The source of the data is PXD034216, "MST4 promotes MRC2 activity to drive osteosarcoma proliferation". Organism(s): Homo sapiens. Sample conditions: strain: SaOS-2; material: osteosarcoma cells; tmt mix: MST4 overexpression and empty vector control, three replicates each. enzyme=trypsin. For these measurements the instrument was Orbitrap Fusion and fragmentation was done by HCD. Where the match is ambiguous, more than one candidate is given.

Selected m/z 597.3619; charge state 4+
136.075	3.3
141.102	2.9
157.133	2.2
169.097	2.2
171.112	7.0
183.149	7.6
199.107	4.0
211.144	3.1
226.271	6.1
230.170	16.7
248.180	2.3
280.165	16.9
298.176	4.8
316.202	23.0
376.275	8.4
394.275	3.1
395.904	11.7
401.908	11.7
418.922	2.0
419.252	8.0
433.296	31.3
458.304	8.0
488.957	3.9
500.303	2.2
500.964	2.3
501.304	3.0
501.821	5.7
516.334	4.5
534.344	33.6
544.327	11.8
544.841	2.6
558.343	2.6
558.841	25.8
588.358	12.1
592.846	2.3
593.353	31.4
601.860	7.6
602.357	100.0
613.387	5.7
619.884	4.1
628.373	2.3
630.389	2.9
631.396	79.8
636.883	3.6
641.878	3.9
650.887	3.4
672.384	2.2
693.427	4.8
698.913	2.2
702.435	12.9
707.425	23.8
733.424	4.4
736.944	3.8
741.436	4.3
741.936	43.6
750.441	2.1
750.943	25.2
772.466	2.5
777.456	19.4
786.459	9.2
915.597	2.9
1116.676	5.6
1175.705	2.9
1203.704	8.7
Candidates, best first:
1. [TMT6plex]-K[TMT6plex]TVQSNSPISALAPTGK[TMT6plex]	almost certain
Modifications: a TMT 6/10/11-plex tag on the N-terminus, a TMT 6/10/11-plex tag on K1 and a TMT 6/10/11-plex tag on K17
Precursor mass error: -0.6 ppm
Explained intensity: 81%
Cleavages seen: 14 of 16
Protein: Vesicle-associated membrane protein-associated protein B/C (VAPB, O95292)
Observed mass: 2385.418 Da
Residues the ladder does not order: K1-V3
Fragment ions:
136.075	3.3 unassigned
141.102	2.9 int AP-CO
157.133	2.2 unassigned
169.097	2.2 int AP
171.112	7.0 int PT-CO
183.149	7.6 int PI-CO
199.107	4.0 int PT
211.144	3.1 int PI
226.271	6.1 unassigned
230.170	16.7 tag ion
248.180	2.3 unassigned
280.165	16.9 int SPI-H2O
298.176	4.8 int SPI
316.202	23.0 y4 2+
376.275	8.4 y1
394.275	3.1 b3 2+
395.904	11.7 unassigned
401.908	11.7 unassigned
418.922	2.0 unassigned
419.252	8.0 unassigned
433.296	31.3 y2
458.304	8.0 b4 2+
488.957	3.9 unassigned
500.303	2.2 unassigned
500.964	2.3 unassigned
501.304	3.0 unassigned
501.821	5.7 b5 2+
516.334	4.5 y3-H2O
534.344	33.6 y3
544.327	11.8 unassigned
544.841	2.6 unassigned
558.343	2.6 unassigned
558.841	25.8 b6 2+
588.358	12.1 unassigned
592.846	2.3 unassigned
593.353	31.4 b7-H2O 2+
601.860	7.6 unassigned
602.357	100.0 b7 2+
613.387	5.7 y4-H2O
619.884	4.1 unassigned
628.373	2.3 unassigned
630.389	2.9 unassigned
631.396	79.8 y4
636.883	3.6 unassigned
641.878	3.9 b8-H2O 2+
650.887	3.4 b8 2+
672.384	2.2 unassigned
693.427	4.8 unassigned
698.913	2.2 b9-NH3 2+
702.435	12.9 y5
707.425	23.8 b9 2+
733.424	4.4 unassigned
736.944	3.8 unassigned
741.436	4.3 unassigned
741.936	43.6 b10-H2O 2+
750.441	2.1 unassigned
750.943	25.2 b10 2+
772.466	2.5 unassigned
777.456	19.4 b11-H2O 2+
786.459	9.2 b11 2+
915.597	2.9 b4
1116.676	5.6 b6
1175.705	2.9 a7
1203.704	8.7 b7